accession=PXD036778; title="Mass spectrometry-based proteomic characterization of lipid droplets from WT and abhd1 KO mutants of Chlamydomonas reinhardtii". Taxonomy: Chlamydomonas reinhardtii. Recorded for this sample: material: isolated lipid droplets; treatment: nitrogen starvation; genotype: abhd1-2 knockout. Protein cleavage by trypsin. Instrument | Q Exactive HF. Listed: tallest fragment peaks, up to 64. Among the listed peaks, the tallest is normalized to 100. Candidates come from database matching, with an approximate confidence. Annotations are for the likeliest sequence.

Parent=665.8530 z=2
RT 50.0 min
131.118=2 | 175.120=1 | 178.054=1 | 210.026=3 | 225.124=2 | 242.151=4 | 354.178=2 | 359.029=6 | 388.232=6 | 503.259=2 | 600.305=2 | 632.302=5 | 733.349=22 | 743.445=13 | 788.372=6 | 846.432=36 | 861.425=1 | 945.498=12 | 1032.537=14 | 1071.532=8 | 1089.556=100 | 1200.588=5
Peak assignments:
ion	m/z
y1	175.120
y3	388.232
y4	503.259
y5	632.302
y6	733.349
y7	846.432
y8	945.498
y9	1032.537
y10	1089.556
b2	242.151
y11-NH3	1200.588
y11-H2O²⁺	600.305
b2-NH3	225.124
Sequence: LQGSVLTEDNVR [0.99]
Molecular formula: C55H95N17O21
Precursor error: +2.0 ppm
Bonds covered: 9 of 11
Taxon: Chlamydomonas reinhardtii
Order taken from the database: L1-Q2, N10-V11